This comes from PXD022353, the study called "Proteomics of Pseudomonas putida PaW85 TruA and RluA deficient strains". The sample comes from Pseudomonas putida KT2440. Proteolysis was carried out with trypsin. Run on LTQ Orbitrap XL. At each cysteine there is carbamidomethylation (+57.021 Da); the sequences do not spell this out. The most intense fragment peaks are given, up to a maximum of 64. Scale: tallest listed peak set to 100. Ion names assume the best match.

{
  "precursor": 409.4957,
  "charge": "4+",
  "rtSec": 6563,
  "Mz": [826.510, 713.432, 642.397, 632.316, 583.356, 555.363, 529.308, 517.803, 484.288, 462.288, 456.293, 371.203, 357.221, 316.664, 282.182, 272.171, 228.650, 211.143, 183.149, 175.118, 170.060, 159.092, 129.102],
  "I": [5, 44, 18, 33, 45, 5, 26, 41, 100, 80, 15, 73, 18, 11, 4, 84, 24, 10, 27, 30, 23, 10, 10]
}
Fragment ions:
  175.118 y(1)
  272.171 y(2)
  529.308 y(4)
  642.397 y(5)
  713.432 y(6)
  357.221 y(6)²⁺
  826.510 y(7)
  462.288 y(8)²⁺
  371.203 b(3)
  484.288 b(4)
  583.356 b(5)
  517.803 y(9)-H2O²⁺
  456.293 a(4)
  555.363 a(5)
  183.149 int PL-CO
  211.143 int PL
  282.182 int PLA
Proposed sequence: VRDIVEPLALKEPR (near certain)
Theoretical neutral mass: 1633.9515 Da | Mass error: +1.3 ppm | Intensity explained: 85% | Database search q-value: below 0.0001 | Protein: Transcriptional regulator, GntR family (PP_3649, Q88GR9) | Protein positions: 234-247 | Species: Pseudomonas putida | Observed mass: 1633.954 Da | Residues the ladder does not order: V1-D3, K11-E12